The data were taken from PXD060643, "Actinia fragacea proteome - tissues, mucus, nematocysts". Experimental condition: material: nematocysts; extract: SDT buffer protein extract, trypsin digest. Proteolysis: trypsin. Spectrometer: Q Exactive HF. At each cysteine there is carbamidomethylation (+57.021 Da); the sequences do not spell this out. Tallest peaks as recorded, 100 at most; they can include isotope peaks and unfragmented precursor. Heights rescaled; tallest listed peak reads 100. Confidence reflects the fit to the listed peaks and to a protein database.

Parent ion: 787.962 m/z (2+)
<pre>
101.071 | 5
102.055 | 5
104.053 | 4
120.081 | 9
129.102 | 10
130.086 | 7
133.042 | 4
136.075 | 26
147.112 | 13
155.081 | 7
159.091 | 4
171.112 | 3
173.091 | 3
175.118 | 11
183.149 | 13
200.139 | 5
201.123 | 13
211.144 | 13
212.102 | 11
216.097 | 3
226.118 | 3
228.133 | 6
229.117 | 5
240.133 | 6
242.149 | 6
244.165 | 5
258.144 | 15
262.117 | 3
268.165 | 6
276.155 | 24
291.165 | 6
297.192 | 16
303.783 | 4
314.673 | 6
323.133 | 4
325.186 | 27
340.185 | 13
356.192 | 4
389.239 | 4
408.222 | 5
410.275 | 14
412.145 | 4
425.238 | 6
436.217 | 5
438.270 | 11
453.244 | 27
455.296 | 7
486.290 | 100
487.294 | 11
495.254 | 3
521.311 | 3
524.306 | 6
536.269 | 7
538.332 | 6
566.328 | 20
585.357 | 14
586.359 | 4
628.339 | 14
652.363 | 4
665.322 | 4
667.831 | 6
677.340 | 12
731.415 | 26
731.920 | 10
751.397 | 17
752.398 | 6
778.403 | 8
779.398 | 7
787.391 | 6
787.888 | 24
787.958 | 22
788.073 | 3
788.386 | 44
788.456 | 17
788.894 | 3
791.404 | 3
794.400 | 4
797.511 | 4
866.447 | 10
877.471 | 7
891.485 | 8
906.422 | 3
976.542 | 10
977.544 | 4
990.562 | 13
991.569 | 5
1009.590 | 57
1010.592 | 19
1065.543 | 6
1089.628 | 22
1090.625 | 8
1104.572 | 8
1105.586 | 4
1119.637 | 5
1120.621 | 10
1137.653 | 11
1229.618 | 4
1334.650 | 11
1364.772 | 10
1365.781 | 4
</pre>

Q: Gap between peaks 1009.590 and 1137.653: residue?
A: Gap 128.063: glutamine (Q), residue mass 128.059.

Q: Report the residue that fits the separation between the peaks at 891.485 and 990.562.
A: Delta = 99.077; match: valine (V) (residue mass 99.068).

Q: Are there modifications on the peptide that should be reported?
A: No, none to report.

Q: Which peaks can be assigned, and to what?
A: 147.112 (y1 +K), 276.155 (y2 +E), 389.239 (y3 +I), 486.290 (y4 +P), 585.357 (y5 +V), 797.511 (y7 +LV), 1009.590 (y9 +PD), 1137.653 (y10 +Q), 1364.772 (y13 +GGI), 731.415 (y14²⁺ +P), 211.144 (b2 +LP), 268.165 (b3 +G), 325.186 (b4 +G), 438.270 (b5 +I), 566.328 (b6 +Q), 778.403 (b8 +PD), 891.485 (b9 +L), 990.562 (b10 +V), 1089.628 (b11 +V), 129.102 (y1-H2O), 130.086 (y1-NH3), 258.144 (y2-H2O), 1119.637 (y10-H2O), 1120.621 (y10-NH3), 183.149 (a2), 297.192 (a4), 410.275 (a5), 538.332 (a6), 787.958 (precursor²⁺), 155.081 (int(PG)), 171.112 (int(GI)), 201.123 (int(DL-CO)), 212.102 (int(PGG)), 226.118 (int(QP)), 228.133 (int(GGI)), 229.117 (int(DL)), 242.149 (int(IQ)), 340.185 (int(PIE)), 356.192 (int(GGIQ)), 425.238 (int(PDLV)), 453.244 (int(PGGIQ)), 524.306 (int(PDLVV)), 101.071 (Q immonium), 102.055 (E immonium), 487.294 (y4 isotope), 586.359 (y5 isotope), 731.920 (y14²⁺ isotope), 788.456 (precursor²⁺ isotope), 991.569 (b10 isotope), 1010.592 (y9 isotope), 1090.625 (b11 isotope), 1365.781 (y13 isotope)

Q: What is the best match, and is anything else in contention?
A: LPGGIQPDLVVPIEK (secure)

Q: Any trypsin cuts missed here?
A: No site was missed.

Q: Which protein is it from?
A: Uncharacterized protein LOC116294985 (LOC116294985, A0A6P8I0Y9, Actinia tenebrosa), residues 730 to 744.

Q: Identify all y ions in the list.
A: y1, y2, y3, y4, y5, y7, y9, y10, y13 and y14.